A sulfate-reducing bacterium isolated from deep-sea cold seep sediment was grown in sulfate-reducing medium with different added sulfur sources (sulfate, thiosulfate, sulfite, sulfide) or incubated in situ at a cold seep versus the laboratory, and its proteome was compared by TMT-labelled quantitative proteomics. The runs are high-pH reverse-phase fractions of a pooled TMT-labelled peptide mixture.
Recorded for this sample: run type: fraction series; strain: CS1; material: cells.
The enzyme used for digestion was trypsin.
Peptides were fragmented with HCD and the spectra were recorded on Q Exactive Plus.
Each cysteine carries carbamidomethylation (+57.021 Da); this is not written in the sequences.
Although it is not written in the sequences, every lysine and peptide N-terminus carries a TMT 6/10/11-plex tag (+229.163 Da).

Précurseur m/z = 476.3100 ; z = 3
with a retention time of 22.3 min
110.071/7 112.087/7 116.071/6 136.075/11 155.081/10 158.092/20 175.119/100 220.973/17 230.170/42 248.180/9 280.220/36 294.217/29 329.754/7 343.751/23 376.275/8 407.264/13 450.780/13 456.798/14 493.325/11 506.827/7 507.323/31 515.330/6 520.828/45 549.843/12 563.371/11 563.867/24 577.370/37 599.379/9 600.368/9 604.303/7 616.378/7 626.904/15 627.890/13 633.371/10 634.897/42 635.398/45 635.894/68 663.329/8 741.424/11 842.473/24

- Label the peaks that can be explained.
  175.119  y1 +R
515.330  y4 +QIV
741.424  y6 +PE
549.843  y7²⁺ +K
343.751  b2²⁺ +VK
456.798  b4²⁺ +PE
520.828  b5²⁺ +Q
577.370  b6²⁺ +I
626.904  b7²⁺ +V
158.092  y1-NH3
112.087  imm. R-NH3
230.170  cleaved tag

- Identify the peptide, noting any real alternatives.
  VKPEQIVR
Conf.: high

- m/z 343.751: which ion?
  The signal at m/z 343.751 is annotated b2²⁺: the first 2 residues (VK), charge 2+.

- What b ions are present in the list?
  b2, b4, b5, b6 and b7.